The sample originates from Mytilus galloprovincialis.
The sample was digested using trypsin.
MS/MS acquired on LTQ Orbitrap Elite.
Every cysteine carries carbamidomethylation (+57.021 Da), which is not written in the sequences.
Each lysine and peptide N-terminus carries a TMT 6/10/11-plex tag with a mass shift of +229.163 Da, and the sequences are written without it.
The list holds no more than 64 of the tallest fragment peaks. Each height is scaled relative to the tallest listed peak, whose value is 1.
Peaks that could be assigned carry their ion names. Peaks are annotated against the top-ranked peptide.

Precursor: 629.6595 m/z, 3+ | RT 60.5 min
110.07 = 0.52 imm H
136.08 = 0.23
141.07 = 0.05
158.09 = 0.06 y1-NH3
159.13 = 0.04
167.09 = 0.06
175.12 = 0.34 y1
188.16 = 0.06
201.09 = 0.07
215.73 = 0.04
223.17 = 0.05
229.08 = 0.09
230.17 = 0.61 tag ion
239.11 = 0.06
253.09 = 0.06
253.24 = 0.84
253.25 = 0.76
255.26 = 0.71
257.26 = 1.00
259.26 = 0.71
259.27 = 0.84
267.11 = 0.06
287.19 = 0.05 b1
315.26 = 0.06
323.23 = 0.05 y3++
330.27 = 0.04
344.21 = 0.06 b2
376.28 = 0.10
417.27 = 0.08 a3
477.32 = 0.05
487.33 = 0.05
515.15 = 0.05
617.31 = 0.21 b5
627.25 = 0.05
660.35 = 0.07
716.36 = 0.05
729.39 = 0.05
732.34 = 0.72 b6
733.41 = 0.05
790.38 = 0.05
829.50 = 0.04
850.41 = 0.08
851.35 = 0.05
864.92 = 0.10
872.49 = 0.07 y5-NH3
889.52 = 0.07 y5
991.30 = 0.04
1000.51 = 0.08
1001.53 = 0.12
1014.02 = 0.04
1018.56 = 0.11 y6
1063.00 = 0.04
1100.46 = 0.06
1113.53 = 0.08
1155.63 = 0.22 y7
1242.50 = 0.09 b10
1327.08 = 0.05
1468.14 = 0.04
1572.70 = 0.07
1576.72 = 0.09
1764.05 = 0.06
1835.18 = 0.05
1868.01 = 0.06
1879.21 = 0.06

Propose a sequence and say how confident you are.
GGTGDDHEEDKLR (0.99)

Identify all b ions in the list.
b1, b2, b5, b6 and b10.

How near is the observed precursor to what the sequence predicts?
Computed m/z 629.6585, giving +1.6 ppm error.

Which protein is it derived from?
Guanine nucleotide-binding protein G(s) subunit alpha (MGAL_10B058888, A0A8B6HDX4), residues 8 to 20 (not unique: other genes encoding it, 1).